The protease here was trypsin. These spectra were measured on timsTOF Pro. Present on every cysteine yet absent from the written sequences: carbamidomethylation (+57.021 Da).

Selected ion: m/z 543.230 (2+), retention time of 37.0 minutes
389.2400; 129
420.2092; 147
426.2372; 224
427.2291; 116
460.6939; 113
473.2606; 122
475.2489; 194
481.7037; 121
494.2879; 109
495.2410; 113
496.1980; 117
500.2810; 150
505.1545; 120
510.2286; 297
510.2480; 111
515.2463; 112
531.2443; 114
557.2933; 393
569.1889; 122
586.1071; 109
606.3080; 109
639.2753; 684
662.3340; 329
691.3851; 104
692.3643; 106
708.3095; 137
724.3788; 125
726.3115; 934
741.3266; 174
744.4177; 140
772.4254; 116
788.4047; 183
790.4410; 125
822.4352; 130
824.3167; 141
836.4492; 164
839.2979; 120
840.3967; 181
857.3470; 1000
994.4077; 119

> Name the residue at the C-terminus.
R (arginine).

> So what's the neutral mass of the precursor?
The calculation (m/z − 1.00728) × 2 returns 1084.445 Da.

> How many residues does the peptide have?
The peptide is 9 residues long.

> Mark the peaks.
510.23 → y4
639.28 → y5 +E
726.31 → y6 +S
857.35 → y7 +M

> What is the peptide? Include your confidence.
EVMSEYGDR - 99%

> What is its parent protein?
Mitochondrial metalloendopeptidase OMA1 (oma1, Q9P7G4), residues 115 to 123.

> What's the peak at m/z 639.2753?
Ion y5 is the peak at m/z 639.2753: the last 5 residues (EYGDR), charge 1+.

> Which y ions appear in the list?
y4, y5, y6 and y7.

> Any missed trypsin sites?
Zero.